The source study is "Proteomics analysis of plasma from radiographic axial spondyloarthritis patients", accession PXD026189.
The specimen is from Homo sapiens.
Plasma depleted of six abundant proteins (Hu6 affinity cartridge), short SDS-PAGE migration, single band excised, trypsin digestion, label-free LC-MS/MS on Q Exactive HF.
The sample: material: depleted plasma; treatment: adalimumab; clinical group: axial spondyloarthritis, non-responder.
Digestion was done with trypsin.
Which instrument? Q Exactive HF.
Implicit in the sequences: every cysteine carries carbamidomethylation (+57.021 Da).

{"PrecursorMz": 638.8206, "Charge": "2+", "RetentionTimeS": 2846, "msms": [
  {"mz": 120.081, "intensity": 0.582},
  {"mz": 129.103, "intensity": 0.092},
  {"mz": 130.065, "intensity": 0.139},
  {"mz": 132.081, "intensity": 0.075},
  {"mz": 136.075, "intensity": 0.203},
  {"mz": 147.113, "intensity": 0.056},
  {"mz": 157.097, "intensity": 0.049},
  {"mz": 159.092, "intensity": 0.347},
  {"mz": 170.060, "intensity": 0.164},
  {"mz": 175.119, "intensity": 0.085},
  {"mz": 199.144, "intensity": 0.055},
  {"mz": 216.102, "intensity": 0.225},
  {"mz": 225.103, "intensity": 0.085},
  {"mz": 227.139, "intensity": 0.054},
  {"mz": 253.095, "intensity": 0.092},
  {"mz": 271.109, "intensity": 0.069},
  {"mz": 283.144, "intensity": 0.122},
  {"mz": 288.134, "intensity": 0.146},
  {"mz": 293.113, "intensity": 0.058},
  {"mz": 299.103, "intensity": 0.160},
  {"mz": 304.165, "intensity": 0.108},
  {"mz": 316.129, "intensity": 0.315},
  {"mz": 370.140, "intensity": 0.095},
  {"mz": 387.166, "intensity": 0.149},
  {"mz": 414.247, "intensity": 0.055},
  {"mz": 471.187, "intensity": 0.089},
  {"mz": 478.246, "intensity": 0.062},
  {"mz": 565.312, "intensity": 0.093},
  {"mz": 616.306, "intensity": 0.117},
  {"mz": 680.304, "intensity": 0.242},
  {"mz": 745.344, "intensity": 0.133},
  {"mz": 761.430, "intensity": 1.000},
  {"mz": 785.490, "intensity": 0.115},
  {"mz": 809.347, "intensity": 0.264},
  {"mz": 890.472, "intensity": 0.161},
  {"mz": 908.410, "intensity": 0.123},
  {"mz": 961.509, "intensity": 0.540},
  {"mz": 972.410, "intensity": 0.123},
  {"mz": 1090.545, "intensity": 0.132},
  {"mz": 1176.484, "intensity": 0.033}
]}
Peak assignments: y(6) at 761.430, y(8) at 961.509, Imm-W at 159.092, b(2) at 316.129, Imm-Y at 136.075, y(7) at 890.472, b(3) at 387.166, a(2) at 288.134, y(9) at 1090.545, y(4) at 565.312, y(1) at 175.119
Top candidate: WEAEPVYVQR
Probability: 0.99
Modifications: none
Molecular formula: C59H85N15O17
Precursor mass error: +1.5 ppm
Intensity explained: 47%
Bond coverage: 6 of 9
Protein: Zinc-alpha-2-glycoprotein (AZGP1, P25311)
Protein positions: 168-177